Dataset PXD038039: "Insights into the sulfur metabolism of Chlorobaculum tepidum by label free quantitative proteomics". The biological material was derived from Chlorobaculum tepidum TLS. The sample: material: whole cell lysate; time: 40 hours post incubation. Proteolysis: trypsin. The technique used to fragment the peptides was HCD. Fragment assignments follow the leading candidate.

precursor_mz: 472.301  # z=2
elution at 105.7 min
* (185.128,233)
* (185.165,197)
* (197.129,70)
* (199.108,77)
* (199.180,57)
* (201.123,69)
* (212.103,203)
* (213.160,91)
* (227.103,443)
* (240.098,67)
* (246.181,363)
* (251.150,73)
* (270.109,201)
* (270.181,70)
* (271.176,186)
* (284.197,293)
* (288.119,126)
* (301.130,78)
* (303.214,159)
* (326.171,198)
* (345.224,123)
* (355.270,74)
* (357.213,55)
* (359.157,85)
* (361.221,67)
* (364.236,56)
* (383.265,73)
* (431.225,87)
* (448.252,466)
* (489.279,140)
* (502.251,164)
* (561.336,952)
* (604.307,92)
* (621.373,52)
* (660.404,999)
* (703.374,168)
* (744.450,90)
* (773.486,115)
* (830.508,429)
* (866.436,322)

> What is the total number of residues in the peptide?
Length: 9 residues.

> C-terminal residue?
Arginine, written R.

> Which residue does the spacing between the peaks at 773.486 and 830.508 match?
The two peaks differ by 57.022; this matches glycine (G), residue mass 57.021.

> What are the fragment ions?
* 660.404 = y6
* 561.336 = y5
* 448.252 = y4
* 830.508 = y8
* 284.197 = b3
* 185.165 = int(IV-28)
* 773.486 = y7
* 213.160 = int(IV)
* 431.225 = y4-17
* 355.270 = a4
* 383.265 = b4
* 270.181 = int(GIV)
* 201.123 = int(IS)
* 361.221 = y3

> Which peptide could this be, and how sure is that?
LGIVISSVR
Probability: 0.99
Probably co-isolated: IALLHYVDGEKR (3+), giving b2 185.128, y2 303.214, y4 489.279, y5 604.307, y6 703.374, y7 866.436